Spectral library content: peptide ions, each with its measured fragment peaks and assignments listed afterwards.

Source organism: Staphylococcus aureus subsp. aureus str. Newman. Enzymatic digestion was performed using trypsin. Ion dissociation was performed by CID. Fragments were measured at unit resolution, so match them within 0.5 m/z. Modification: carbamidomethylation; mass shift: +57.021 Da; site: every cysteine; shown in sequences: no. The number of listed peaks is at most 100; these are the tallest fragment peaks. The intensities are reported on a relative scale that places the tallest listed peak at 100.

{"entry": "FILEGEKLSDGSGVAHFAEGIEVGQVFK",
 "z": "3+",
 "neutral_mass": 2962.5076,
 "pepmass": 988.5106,
 "msms": [[577.4, 12], [578.5, 29, "y5+"], [677.5, 38, "y6+"], [678.5, 15, "y6+ isotope"], [689.4, 10, "b6+"], [693.6, 11], [731.2, 57, "y13++"], [766.8, 12], [799.6, 12], [806.5, 21, "y7+"], [807.5, 25], [821.1, 62, "b16++"], [822.1, 14], [832.9, 21], [833.6, 16], [844.7, 14, "y16++"], [858.2, 10], [865.0, 23], [880.8, 14], [889.6, 18], [890.5, 11], [893.5, 18], [894.5, 22, "b17++"], [895.4, 27], [902.2, 63, "y26+++"], [915.8, 11], [916.7, 100, "y18++"], [917.7, 40], [919.6, 11, "y8+"], [930.4, 66, "b18++"], [931.7, 14], [936.0, 12], [938.2, 15], [940.0, 14], [951.2, 10], [954.1, 10], [957.8, 11], [966.7, 44], [970.5, 11], [971.5, 20], [974.5, 11], [976.6, 72, "y9+"], [977.7, 21, "y9+ isotope"], [979.6, 10], [1013.8, 13], [1017.5, 27], [1018.3, 30], [1023.3, 18, "b20++"], [1024.3, 11], [1065.6, 11], [1070.9, 10], [1074.3, 60, "y21++"], [1075.2, 22], [1079.5, 12, "b21++"], [1080.3, 29], [1105.7, 33, "y10+"], [1106.7, 14, "y10+ isotope"], [1132.7, 46, "b10+"], [1133.6, 36, "b10+ isotope"], [1134.8, 14], [1138.5, 45, "y22++"], [1139.4, 11], [1144.0, 29], [1144.8, 43], [1156.5, 11], [1167.7, 17], [1171.7, 10, "b11-H2O+"], [1176.7, 83, "y11+"], [1177.8, 64, "y11+ isotope"], [1178.9, 13], [1193.9, 38, "b23++"], [1222.1, 13, "b24++ or y24-H2O++"], [1223.0, 16], [1231.4, 76, "y24++"], [1232.3, 38], [1266.8, 12], [1286.0, 10], [1286.9, 36], [1287.8, 13], [1296.0, 22, "y25++"], [1296.7, 18], [1323.8, 55, "y12+"], [1324.8, 56, "y12+ isotope"], [1325.8, 13], [1336.1, 29], [1336.8, 13], [1342.9, 10], [1343.8, 17], [1352.7, 54], [1353.5, 20], [1381.8, 12], [1409.5, 15, "b27++"], [1460.8, 18, "y13+"], [1461.8, 13, "y13+ isotope"], [1494.8, 12], [1503.8, 21, "b15+"], [1504.8, 32], [1505.9, 22], [1551.9, 22], [1553.9, 13]]}
How sure: almost certain

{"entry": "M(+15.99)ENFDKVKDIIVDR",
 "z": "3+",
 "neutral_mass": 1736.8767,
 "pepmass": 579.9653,
 "msms": [[175.2, 3, "y1+"], [199.3, 3], [259.1, 5, "b2-H2O+"], [277.2, 5, "b2+"], [389.3, 16, "y3+"], [391.3, 3], [409.6, 3], [421.4, 4], [429.9, 8], [441.4, 3], [467.2, 4], [472.7, 4], [479.2, 5], [492.3, 3], [502.4, 35, "y4+"], [503.4, 8, "y4+ isotope"], [504.7, 8], [505.5, 4], [506.7, 3], [521.2, 3], [523.1, 3], [527.5, 3], [530.4, 3], [532.5, 3], [533.6, 3], [534.6, 6], [535.6, 3], [538.5, 26], [543.6, 28, "y9++"], [545.1, 3], [546.4, 5], [547.2, 6], [550.1, 4], [551.3, 4], [553.1, 35], [554.0, 3], [557.8, 5], [558.8, 100], [559.5, 4], [560.5, 3], [561.5, 8], [562.4, 27, "b9++"], [563.6, 4], [564.7, 7], [567.4, 6], [568.2, 15], [569.3, 4], [570.7, 28], [571.4, 9], [590.4, 3], [601.0, 9, "y10++"], [604.8, 5], [605.4, 3], [610.5, 4], [615.5, 16, "y5+"], [616.4, 4, "y5+ isotope"], [617.6, 3], [618.8, 10, "b10++"], [637.6, 4], [653.2, 11, "b5+"], [674.6, 19, "y11++"], [675.6, 12], [676.6, 3], [682.9, 3], [687.4, 3], [691.7, 3], [697.8, 4], [699.5, 3], [700.5, 3], [711.5, 3], [713.2, 3], [718.5, 3], [722.8, 6], [723.5, 3], [725.2, 3], [730.5, 41, "y6+"], [731.7, 64, "y12++"], [732.6, 4], [750.5, 4], [753.8, 6], [754.5, 8], [755.3, 5], [763.5, 3], [768.3, 7], [769.1, 9], [774.0, 3], [781.4, 4, "b6+"], [782.6, 19, "b13++"], [787.3, 6], [796.4, 9], [801.3, 8], [816.5, 3], [817.5, 4], [819.3, 6], [858.5, 5, "y7+"], [880.6, 13, "b7+"], [881.5, 7, "b7+ isotope"], [917.7, 3], [932.6, 14], [1014.7, 3]]}
How sure: almost certain